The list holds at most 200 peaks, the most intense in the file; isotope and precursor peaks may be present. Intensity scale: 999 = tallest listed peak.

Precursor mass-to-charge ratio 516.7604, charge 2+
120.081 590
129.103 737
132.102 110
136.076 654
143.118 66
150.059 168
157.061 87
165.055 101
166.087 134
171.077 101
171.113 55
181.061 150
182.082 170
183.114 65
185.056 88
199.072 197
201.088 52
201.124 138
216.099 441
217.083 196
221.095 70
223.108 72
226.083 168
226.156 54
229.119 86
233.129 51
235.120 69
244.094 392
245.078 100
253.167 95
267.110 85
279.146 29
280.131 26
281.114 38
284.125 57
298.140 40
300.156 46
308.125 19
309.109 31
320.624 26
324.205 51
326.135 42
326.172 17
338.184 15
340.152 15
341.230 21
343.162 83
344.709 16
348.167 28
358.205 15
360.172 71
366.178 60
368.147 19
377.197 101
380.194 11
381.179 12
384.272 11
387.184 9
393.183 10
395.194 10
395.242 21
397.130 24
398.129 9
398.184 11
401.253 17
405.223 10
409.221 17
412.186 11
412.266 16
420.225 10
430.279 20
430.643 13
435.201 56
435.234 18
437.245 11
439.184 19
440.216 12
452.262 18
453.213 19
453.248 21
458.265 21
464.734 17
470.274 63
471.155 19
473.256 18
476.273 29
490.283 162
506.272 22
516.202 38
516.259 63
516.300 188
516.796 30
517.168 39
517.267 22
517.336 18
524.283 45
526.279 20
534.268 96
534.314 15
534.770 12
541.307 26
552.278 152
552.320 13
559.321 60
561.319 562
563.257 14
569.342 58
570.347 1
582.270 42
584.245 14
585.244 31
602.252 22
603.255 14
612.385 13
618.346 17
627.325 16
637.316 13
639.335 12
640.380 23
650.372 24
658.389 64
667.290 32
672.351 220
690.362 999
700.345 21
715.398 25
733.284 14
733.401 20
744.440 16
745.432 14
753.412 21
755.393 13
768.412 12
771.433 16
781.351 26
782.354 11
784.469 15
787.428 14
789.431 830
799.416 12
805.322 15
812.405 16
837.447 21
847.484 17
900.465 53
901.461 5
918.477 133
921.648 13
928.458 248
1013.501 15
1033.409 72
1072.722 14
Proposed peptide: NEVEALRAM
Posterior probability: 99%
PTMs: none
Calculated mass: 1031.5070 Da
Precursor error: -0.7 ppm
Share of listed intensity explained: 42%
Bond coverage: 8 of 8
From protein: Rab GTPase-activating protein 1-like (RABGAP1L, Q5R372)
Location: 147-155
Measured neutral mass: 1031.506 Da
What each peak is:
- y1+ +M, 150.059
- y2+ +A, 221.095
- y3+ +R, 377.197
- y4+ +L, 490.283
- y5+ +A, 561.319
- y6+ +E, 690.362
- y7+ +V, 789.431
- y8+ +E, 918.477
- b2+ +NE, 244.094
- b3+ +V, 343.162
- y3-NH3+, 360.172
- y4-NH3+, 473.256
- y6-H2O+, 672.351
- y8-H2O+, 900.465
- b2-H2O+, 226.083
- b3-NH3+, 326.135
- a2+, 216.099
- int EA, 201.088
- int EV-CO, 201.124
- int EV, 229.119
- int VEA, 300.156
- int ALR, 341.230
- int ALRA, 412.266
- int EALR, 470.274
- y8-H2O+ M+1, 901.461

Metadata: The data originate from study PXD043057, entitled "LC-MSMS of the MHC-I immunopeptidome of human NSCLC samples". Sampled organism(s): Homo sapiens. Sample details: material: lung tumor tissue; clinical group: non-small cell lung carcinoma; extract: MHC class I immunoprecipitation (W6/32), eluted peptides. No digest: the peptides were measured without adding a protease. Instrument: orbitrap.